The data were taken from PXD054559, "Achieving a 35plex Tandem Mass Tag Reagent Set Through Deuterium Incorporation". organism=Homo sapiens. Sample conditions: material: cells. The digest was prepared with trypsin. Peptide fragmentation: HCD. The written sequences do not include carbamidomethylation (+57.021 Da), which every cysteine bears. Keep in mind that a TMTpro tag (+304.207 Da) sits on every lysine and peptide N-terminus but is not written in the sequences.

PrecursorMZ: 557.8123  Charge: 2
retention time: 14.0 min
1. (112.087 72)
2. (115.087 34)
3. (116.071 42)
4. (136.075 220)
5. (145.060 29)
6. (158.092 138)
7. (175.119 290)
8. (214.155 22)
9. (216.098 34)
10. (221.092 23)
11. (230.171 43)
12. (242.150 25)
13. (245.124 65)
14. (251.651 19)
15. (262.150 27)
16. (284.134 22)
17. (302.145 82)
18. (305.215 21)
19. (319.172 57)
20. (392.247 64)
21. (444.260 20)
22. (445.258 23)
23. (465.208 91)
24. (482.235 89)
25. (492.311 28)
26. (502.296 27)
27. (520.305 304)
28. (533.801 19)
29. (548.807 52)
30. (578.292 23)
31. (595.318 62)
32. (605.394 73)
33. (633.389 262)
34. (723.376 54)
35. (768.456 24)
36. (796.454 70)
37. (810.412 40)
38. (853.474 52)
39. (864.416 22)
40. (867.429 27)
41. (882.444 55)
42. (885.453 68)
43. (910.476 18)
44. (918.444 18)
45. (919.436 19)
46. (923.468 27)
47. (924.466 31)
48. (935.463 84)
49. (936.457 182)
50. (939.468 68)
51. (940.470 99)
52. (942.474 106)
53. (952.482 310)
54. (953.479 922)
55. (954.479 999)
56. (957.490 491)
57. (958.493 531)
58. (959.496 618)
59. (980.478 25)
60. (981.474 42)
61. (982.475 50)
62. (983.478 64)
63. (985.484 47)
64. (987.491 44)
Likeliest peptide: SQIYGSR [99%]
Calculated monoisotopic mass: 1113.6103 Da
Explained intensity: 30%
Bonds covered: 6 of 6
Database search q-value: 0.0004
Protein match: X-ray repair cross-complementing protein 6 (XRCC6, P12956)
Position in protein: 319-325
Order taken from the database: none
Peak labels: [(112.087, "imm. R-NH3"), (136.075, "imm. Y"), (158.092, "y1-NH3+"), (175.119, "y1+"), (245.124, "y2-NH3+"), (262.150, "y2+"), (302.145, "y3-NH3+"), (305.215, "intact tag"), (319.172, "y3+"), (392.247, "b1+"), (465.208, "y4-NH3+"), (482.235, "y4+"), (492.311, "a2+"), (502.296, "b2-H2O+"), (520.305, "b2+"), (548.807, "p-H2O++"), (578.292, "y5-NH3+"), (595.318, "y5+"), (605.394, "a3+"), (633.389, "b3+"), (723.376, "y6+"), (768.456, "a4+"), (796.454, "b4+"), (853.474, "b5+")]